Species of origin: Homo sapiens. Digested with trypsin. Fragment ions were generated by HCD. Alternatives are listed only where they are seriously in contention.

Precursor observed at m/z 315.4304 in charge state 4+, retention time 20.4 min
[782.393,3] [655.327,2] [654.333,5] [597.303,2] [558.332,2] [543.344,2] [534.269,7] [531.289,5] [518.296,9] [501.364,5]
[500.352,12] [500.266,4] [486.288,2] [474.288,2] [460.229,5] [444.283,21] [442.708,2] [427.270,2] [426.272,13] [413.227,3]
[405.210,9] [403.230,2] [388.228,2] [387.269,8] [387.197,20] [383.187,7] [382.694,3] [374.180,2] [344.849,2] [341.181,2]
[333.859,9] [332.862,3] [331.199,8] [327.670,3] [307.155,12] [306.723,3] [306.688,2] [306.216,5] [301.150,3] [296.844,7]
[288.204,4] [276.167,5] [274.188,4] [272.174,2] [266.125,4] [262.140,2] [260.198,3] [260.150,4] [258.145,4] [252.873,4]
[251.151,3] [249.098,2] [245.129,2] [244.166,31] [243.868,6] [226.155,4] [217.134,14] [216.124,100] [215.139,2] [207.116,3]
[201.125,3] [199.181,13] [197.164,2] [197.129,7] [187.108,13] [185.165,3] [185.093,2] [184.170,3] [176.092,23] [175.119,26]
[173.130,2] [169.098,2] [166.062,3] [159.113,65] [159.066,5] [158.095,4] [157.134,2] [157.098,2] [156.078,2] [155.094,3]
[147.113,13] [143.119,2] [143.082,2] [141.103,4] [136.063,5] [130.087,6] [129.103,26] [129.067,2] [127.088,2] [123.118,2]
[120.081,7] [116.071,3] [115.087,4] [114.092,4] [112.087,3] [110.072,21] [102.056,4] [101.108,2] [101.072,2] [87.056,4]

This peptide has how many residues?
11 amino acid residues.

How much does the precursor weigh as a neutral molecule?
Neutral mass: 1257.692 Da; formula: (m/z − 1.00728) × 4.

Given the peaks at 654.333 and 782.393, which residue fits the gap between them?
Gap 128.060: glutamine (Q), residue mass 128.059.

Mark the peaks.
101.07 imm Q
110.07 imm H
112.09 imm R-17
158.10 y1-17
175.12 y1
199.18 a2
207.12 y3(2+)
276.17 y2
307.16 y8(3+)
327.67 y6(2+)
344.85 y9(3+)
382.69 y7-18(2+)
383.19 y7-17(2+)
413.23 y3
460.23 y8(2+)
654.33 y6
782.39 y7

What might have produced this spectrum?
LLIHQGPSHTR
Probability: 99%

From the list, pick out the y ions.
y1, y2, y3, y6, y7, y8 and y9.

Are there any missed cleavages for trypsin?
No, none.

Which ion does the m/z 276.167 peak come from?
Peak at m/z 276.167, assigned y2: the last 2 residues (TR), charge 1+.